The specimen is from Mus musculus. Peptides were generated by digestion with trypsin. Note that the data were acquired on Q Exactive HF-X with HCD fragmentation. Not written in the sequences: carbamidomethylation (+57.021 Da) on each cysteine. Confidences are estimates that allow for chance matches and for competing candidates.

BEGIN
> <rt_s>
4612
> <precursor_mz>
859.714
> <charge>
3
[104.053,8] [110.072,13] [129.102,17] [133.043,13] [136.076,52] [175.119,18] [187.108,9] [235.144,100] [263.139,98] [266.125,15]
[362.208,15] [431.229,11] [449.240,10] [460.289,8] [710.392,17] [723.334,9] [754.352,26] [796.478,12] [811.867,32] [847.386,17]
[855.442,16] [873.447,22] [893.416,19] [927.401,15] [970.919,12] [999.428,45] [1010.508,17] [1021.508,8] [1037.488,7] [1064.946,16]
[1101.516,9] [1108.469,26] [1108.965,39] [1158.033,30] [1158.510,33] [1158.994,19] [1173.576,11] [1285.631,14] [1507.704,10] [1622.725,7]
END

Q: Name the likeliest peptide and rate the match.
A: YVVSMGSCAN(deam)GGGYYHYSYSVVR (confidence 99%)

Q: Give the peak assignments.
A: 175.119 = y1, 460.289 = y4, 873.447 = y7, 1010.508 = y8, 1173.576 = y9, 1507.704 = y13, 754.352 = y13^2, 1622.725 = y14, 811.867 = y14^2, 847.386 = y15^2, 927.401 = y16^2, 970.919 = y17^2, 999.428 = y18^2, 1064.946 = y19^2, 1108.469 = y20^2, 263.139 = b2, 362.208 = b3, 449.240 = b4, 855.442 = y7-H2O, 431.229 = b4-H2O, 235.144 = a2, 187.108 = internal VS, 104.053 = imm. M, 110.072 = imm. H, 133.043 = imm. C(cam), 136.076 = imm. Y, 1108.965 = y20^2 iso1

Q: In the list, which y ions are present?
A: y1, y4, y7, y8, y9, y13, y14, y15, y16, y17, y18, y19 and y20.

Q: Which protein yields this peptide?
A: NADH dehydrogenase [ubiquinone] iron-sulfur protein 7, mitochondrial (Ndufs7, Q9DC70), residues 157 to 179.